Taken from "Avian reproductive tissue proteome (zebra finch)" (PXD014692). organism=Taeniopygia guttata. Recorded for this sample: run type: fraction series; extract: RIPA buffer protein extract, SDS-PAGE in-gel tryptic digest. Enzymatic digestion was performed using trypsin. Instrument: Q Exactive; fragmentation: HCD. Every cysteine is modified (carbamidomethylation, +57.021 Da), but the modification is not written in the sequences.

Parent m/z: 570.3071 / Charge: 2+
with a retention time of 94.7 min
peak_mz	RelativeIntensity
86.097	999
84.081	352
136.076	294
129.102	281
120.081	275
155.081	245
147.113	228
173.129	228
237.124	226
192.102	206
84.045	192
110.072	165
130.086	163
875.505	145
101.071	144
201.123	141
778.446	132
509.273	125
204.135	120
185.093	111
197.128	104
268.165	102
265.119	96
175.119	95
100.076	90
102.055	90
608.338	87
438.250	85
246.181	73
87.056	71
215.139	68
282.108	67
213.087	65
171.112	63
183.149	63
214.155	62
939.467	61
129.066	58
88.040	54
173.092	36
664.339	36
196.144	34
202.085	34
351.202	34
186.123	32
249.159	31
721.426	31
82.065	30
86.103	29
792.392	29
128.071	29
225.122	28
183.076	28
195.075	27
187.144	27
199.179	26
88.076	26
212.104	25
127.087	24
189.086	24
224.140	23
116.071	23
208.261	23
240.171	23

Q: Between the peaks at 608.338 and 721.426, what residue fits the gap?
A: The spacing comes out at 113.088. That corresponds to leucine or isoleucine (L/I), residue mass 113.084.

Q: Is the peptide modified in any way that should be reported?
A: No modifications to list.

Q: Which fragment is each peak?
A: {"y1 +K": 147.113, "y2 +G": 204.135, "y3 +F": 351.202, "y5 +SA": 509.273, "y6 +V": 608.338, "y7 +I": 721.426, "y8 +G": 778.446, "y9 +P": 875.505, "y9²⁺": 438.250, "b2 +YT": 265.119, "y1-H2O": 129.102, "y1-NH3": 130.086, "y2-H2O": 186.123, "a2": 237.124, "int PG-CO": 127.087, "int PG": 155.081, "int GI": 171.112, "int PGI": 268.165, "imm K-NH3": 84.081, "imm L/I": 86.097, "imm F": 120.081, "imm Y": 136.076}

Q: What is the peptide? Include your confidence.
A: YTPGIVSAFGK, probability 99%

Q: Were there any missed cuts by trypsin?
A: No missed sites.

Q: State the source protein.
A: ATP synthase peripheral stalk subunit OSCP, mitochondrial (B5G4D1), residues 118 to 128; number of other genes with the same peptide: 4.

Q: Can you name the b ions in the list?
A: b2.